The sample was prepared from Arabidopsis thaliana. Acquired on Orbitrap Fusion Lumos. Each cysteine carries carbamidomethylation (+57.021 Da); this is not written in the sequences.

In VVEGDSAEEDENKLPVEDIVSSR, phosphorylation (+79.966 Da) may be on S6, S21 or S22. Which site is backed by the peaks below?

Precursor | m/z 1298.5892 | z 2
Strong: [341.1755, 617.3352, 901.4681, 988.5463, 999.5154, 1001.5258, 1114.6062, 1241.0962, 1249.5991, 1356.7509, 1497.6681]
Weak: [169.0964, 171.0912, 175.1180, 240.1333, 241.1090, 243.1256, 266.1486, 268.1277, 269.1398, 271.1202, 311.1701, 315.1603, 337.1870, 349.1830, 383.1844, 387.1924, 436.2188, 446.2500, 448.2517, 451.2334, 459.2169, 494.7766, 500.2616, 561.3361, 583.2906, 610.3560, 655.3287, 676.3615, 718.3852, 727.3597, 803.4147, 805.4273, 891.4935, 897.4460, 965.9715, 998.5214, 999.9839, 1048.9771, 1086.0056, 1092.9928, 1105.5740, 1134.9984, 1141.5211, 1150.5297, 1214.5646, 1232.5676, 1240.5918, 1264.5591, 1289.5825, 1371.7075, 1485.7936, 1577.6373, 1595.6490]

Site assignment: S6 (VVEGDS[Phospho]AEEDENKLPVEDIVSSR). The site that agrees with y9+ at 1001.5258, y10+ at 1114.6062 and y12+ at 1356.7509 is S6 and not S21. A fit to y9+ at 1001.5258, y10+ at 1114.6062 and y12+ at 1356.7509 is obtained with S6 and not with S22.

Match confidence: high, 99%
Fragment matches:
ion	m/z
y1+	175.1180
y3+	349.1830
y4+	448.2517
y5+	561.3361
y6+	676.3615
y18-H3PO4++	999.9839
y9+	1001.5258
y18++	1048.9771
y20-H3PO4++	1086.0056
y10+	1114.6062
y20++	1134.9984
y21-H3PO4++	1150.5297
precursor-H3PO4++	1249.5991
precursor-H2O++	1289.5825
y12+	1356.7509
y13+	1485.7936
b14-H3PO4+	1497.6681
b14-H2O+	1577.6373
b14+	1595.6490